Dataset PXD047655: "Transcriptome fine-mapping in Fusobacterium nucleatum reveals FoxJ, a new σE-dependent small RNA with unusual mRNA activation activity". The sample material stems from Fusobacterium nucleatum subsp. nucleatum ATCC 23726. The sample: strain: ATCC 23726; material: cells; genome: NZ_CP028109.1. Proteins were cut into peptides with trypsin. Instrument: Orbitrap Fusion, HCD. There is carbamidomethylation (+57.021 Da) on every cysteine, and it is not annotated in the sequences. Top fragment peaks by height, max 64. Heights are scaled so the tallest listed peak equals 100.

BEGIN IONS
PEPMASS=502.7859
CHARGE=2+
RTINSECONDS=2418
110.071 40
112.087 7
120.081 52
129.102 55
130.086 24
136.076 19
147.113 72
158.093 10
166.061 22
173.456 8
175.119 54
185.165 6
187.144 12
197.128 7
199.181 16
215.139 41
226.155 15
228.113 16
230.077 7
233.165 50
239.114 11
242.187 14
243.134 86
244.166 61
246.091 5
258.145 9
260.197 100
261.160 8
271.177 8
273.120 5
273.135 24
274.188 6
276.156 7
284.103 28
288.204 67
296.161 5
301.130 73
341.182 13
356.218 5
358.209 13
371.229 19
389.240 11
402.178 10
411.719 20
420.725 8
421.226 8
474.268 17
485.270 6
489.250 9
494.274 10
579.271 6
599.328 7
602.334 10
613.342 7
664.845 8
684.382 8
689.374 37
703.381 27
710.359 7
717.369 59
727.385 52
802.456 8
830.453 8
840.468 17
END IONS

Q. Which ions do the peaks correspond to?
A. y1 +R (175.12), y2 +I (288.20), y4 +GE (474.27), b2 +FI (261.16), b6 (717.37), b7 +I (830.45), y1-NH3 (158.09), y2-NH3 (271.18), y5-NH3 (613.34), y6-NH3 (727.39), y7-NH3 (840.47), a2 (233.17), a6 (689.37), a7 (802.46), parent-NH3²⁺ (494.27), Imm-R-NH3 (112.09), Imm-F (120.08)

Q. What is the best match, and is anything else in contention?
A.
1) FINRGEIR, 0.99

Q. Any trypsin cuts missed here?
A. The count is 1, after R4.

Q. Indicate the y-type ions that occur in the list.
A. y1, y2 and y4.